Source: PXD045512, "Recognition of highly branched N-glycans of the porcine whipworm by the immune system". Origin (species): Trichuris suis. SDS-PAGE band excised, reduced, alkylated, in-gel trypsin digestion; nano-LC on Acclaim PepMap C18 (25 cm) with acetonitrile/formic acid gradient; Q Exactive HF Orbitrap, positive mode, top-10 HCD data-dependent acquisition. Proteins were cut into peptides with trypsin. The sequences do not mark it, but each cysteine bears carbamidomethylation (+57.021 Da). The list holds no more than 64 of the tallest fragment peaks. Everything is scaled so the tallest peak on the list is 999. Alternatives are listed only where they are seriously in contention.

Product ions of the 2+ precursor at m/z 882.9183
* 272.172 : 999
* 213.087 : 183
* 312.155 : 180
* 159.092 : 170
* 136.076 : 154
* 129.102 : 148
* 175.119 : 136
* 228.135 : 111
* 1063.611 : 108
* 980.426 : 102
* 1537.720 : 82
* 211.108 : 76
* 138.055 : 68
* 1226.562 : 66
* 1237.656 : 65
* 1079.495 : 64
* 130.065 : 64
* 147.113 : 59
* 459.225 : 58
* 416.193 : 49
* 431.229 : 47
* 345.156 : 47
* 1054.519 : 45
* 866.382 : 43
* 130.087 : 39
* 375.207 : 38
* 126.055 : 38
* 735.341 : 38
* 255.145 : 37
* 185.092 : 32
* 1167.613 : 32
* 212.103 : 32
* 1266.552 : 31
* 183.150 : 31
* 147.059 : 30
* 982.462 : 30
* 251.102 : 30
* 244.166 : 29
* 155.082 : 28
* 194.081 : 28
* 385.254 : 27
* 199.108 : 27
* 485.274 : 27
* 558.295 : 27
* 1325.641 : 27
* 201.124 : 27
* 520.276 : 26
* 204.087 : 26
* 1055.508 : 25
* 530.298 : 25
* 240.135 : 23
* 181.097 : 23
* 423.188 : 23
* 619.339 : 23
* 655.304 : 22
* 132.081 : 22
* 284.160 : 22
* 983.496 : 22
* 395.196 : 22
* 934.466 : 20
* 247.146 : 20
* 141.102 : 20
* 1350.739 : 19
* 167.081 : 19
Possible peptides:
#1 VQPDVFVNMNSFDPR 99%
Elemental formula: C78H117N21O24S
Theoretical neutral mass: 1763.8301 Da
Mass error: -4.6 ppm
Explained intensity: 55%
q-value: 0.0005
Protein match: Uncharacterized protein (M513_05697, A0A085M887)
Protein's organism: Trichuris suis
Precursor neutral mass: 1763.822 Da
Annotation: y(1) (175.119); int PD-CO (185.092); b(2)-NH3 (211.108); int PD (213.087); b(2) (228.135); int VF (247.146); y(2)-NH3 (255.145); y(2) (272.172); int PDV (312.155); b(4)-NH3 (423.188); int PDVF (459.225); int PDVFV (558.295); y(6) (735.341); y(7) (866.382); y(8) (980.426); y(9) (1079.495); y(10) (1226.562); y(11) (1325.641); y(13) (1537.720)